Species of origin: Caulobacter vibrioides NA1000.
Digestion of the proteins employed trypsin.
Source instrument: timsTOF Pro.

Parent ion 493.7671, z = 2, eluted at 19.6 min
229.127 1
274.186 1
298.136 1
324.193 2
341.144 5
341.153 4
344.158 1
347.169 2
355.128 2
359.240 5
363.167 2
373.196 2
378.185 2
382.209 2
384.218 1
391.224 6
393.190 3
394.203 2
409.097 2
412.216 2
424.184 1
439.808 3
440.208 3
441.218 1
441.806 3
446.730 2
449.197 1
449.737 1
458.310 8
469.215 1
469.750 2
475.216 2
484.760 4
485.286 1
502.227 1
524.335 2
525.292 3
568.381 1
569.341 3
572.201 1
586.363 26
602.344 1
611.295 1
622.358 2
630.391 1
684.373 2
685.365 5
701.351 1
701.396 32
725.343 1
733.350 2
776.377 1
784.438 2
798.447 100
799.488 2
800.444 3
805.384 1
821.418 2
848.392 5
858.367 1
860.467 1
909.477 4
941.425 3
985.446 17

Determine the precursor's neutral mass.
Multiplying (m/z − 1.00728) by 2 gives a neutral mass of 985.520 Da.

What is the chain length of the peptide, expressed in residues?
9 amino acid residues.

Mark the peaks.
- y3, 359.240
- y4, 458.310
- y5, 586.363
- y6, 701.396
- y7, 798.447
- y2-NH3, 229.127
- y5-NH3, 569.341
- y6-NH3, 684.373
- precursor-H2O^2, 484.760
- PDQ internal, 341.144

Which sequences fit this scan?
1. STPDQVLAR [99%]

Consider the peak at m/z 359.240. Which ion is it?
It is y3 at m/z 359.240: the last 3 residues (LAR), charge 1+.